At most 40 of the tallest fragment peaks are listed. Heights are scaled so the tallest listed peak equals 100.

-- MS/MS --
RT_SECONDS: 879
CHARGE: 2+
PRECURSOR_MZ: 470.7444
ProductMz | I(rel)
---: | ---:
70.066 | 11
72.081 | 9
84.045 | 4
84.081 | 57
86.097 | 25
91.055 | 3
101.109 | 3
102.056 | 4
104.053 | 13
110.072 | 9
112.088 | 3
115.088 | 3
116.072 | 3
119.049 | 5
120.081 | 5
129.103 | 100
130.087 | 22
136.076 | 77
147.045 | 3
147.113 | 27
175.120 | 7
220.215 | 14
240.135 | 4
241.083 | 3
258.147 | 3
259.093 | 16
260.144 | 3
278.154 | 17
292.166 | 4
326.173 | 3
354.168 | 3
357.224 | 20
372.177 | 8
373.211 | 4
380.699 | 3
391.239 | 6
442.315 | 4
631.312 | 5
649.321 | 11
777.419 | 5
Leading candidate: YKEEIMK
Assignment confidence: favoured, 80%
Observed mass: 939.474 Da
Explained peaks: 84.045 = immonium E-H2O, 84.081 = immonium K-NH3, 86.097 = immonium L/I, 101.109 = immonium K, 102.056 = immonium E, 104.053 = immonium M, 129.103 = y1-H2O, 130.087 = y1-NH3, 136.076 = immonium Y, 147.113 = y1, 240.135 = int KE-H2O, 241.083 = int EE-H2O, 258.147 = int KE, 259.093 = int EE, 260.144 = y2-H2O, 278.154 = y2, 292.166 = b2, 354.168 = int EEI-H2O, 372.177 = int EEI, 380.699 = y6-NH3++, 391.239 = y3, 631.312 = y5-H2O, 649.321 = y5, 777.419 = y6

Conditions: Protease for the digest: trypsin. Note that the data were acquired on Q Exactive HF with HCD fragmentation.